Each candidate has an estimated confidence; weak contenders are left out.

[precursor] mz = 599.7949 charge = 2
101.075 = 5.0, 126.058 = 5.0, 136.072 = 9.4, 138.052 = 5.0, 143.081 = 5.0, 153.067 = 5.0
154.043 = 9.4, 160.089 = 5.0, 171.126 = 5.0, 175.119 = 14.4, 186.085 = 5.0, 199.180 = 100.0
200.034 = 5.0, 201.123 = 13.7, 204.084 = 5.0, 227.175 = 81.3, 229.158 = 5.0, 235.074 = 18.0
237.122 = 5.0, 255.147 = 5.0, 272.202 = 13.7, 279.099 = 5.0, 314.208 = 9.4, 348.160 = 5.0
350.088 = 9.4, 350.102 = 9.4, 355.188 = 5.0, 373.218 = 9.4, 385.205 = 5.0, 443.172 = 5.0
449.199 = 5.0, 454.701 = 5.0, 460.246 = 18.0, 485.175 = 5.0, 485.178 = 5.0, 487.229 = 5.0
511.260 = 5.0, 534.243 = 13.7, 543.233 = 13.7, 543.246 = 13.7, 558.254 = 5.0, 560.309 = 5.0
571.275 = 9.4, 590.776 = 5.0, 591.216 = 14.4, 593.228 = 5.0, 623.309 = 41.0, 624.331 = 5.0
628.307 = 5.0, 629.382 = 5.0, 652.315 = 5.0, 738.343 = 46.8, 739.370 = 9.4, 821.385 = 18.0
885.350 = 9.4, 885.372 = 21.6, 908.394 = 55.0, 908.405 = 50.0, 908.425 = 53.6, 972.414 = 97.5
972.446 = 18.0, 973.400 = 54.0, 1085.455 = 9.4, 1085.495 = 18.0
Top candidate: ILSM[+15.9949]DYSTPR
Confidence in the match: confident
Close rivals: none close
Modifications: oxidation on M4
Chemical formula: C51H83N13O18S
Calculated mass: 1197.5700 Da
Mass error: +4.4 ppm
Explained intensity: 60%
Cleavages seen: 8 of 9
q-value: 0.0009
Measured neutral mass: 1197.575 Da
Order not shown by the fragments: T8-P9
Assigned peaks: 175.12 is y1; 199.18 is a2; 201.12 is internal-LS; 227.18 is b2; 235.07 is internal-SM[+15.9949]; 255.15 is y2-17; 279.10 is internal-DY; 314.21 is b3; 348.16 is internal-LSM[+15.9949]; 350.10 is internal-SM[+15.9949]D; 373.22 is y3; 449.20 is internal-YSTP; 460.25 is y4; 534.24 is y9-18^2+; 543.25 is y9^2+; 558.25 is b5-18; 590.78 is p-18^2+; 623.31 is y5; 738.34 is y6; 821.39 is y7-64; 885.37 is y7; 908.41 is y8-64; 972.41 is y8; 1085.50 is y9

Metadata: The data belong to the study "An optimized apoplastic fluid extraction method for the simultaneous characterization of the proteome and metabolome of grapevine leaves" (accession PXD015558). The sample analysed here came from Vitis vinifera. The study optimises a vacuum-infiltration-centrifugation method to extract apoplastic fluid from grapevine leaves for simultaneous proteome and metabolome profiling. Two cultivars, Trincadeira and Regent, were sampled from clonal plants. Proteins were fractionated by 1D gel and digested in-gel. Recorded for this sample: material: leaf apoplastic fluid; extract: apoplastic proteins, methanol/ammonium acetate precipitated, in-gel trypsin digest. enzyme=trypsin. MS used: TripleTOF 6600.